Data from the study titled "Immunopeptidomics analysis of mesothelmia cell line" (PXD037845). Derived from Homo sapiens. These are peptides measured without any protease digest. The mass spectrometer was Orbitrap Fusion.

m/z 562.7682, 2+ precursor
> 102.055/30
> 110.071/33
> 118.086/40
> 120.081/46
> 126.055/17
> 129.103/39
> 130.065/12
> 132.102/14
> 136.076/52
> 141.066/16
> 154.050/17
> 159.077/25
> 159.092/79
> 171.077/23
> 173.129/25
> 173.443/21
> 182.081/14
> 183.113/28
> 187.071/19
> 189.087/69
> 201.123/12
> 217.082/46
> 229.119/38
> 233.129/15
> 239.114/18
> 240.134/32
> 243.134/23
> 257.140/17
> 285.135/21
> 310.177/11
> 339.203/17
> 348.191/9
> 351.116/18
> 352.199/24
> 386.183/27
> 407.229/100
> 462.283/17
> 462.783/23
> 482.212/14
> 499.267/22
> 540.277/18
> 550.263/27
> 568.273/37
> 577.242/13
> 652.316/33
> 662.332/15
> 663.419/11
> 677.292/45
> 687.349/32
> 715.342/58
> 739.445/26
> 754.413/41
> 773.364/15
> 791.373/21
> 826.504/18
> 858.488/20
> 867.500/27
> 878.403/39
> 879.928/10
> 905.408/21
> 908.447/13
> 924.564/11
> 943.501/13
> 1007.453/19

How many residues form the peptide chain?
The peptide has 9 residues.

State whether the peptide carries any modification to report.
No, none.

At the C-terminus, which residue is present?
V (valine).

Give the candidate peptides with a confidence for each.
SELTHFYEV
Estimated confidence: 0.98

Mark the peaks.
[(102.055, "Imm-E"), (110.071, "Imm-H"), (118.086, "y1"), (120.081, "Imm-F"), (136.076, "Imm-Y"), (189.087, "a2"), (217.082, "b2"), (229.119, "y2-H2O"), (352.199, "int(LTH)"), (386.183, "int(THF)"), (499.267, "int(LTHF)"), (540.277, "a5"), (550.263, "b5-H2O"), (568.273, "b5"), (577.242, "int(HFYE)"), (687.349, "a6"), (715.342, "b6"), (878.403, "b7"), (908.447, "y7"), (1007.453, "b8")]

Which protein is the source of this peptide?
Uncharacterized protein KIAA0232 (KIAA0232, Q92628), residues 504 to 512.

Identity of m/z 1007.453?
For m/z 1007.453, the assignment is b8: the first 8 residues (SELTHFYE), charge 1+.